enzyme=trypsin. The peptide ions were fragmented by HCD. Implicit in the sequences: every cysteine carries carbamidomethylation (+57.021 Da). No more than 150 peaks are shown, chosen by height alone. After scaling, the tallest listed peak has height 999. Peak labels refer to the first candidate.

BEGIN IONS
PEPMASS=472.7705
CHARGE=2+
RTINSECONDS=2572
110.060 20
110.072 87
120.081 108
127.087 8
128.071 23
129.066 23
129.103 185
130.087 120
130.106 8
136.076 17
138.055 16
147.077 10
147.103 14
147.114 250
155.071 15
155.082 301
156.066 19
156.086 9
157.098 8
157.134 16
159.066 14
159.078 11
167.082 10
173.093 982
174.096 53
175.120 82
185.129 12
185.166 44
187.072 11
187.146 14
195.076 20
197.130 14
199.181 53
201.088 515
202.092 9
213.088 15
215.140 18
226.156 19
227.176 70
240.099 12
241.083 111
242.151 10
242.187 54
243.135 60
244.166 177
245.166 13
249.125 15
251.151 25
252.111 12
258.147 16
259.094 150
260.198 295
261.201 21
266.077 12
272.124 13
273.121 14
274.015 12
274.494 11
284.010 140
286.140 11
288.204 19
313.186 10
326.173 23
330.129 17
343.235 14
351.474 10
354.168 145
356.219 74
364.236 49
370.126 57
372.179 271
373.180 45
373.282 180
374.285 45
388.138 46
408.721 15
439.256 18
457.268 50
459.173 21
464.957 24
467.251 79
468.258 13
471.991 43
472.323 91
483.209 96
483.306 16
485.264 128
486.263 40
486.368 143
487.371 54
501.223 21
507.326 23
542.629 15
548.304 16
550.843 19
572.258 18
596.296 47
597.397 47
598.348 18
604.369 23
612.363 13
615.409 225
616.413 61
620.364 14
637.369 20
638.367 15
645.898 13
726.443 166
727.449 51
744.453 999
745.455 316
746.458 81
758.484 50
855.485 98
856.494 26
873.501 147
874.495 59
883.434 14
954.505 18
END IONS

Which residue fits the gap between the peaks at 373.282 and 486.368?
The gap equals 113.086 and corresponds to leucine or isoleucine (L/I), which has a residue mass of 113.084.

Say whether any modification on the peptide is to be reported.
Nope.

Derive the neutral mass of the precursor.
Multiplying (m/z − 1.00728) by 2 gives a neutral mass of 943.526 Da.

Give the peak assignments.
147.114 = y1 +K; 260.198 = y2 +L; 373.282 = y3 +L; 486.368 = y4 +L; 615.409 = y5 +E; 744.453 = y6 +E; 873.501 = y7 +E; 201.088 = b2 +AE; 330.129 = b3 +E; 459.173 = b4 +E; 572.258 = b5 +L; 129.103 = y1-H2O; 130.087 = y1-NH3; 242.187 = y2-H2O; 597.397 = y5-H2O; 726.443 = y6-H2O; 855.485 = y7-H2O; 173.093 = a2; 199.181 = internal LL-CO; 215.140 = internal EL-CO; 227.176 = internal LL; 241.083 = internal EE-H2O; 243.135 = internal EL; 259.094 = internal EE; 354.168 = internal EEL-H2O; 356.219 = internal ELL; 370.126 = internal EEE-H2O; 372.179 = internal EEL; 388.138 = internal EEE; 485.264 = internal EELL; 501.223 = internal EEEL; 130.106 = y1-H2O M+1; 174.096 = a2 M+1; 202.092 = b2 M+1; 261.201 = y2 M+1; 373.180 = internal EEL M+1; 374.285 = y3 M+1; 486.263 = internal EELL M+1; 487.371 = y4 M+1; 616.413 = y5 M+1; 727.449 = y6-H2O M+1; 745.455 = y6 M+1; 746.458 = y6 M+2; 856.494 = y7-H2O M+1

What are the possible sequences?
1. AEEELLLK (prob. 99%)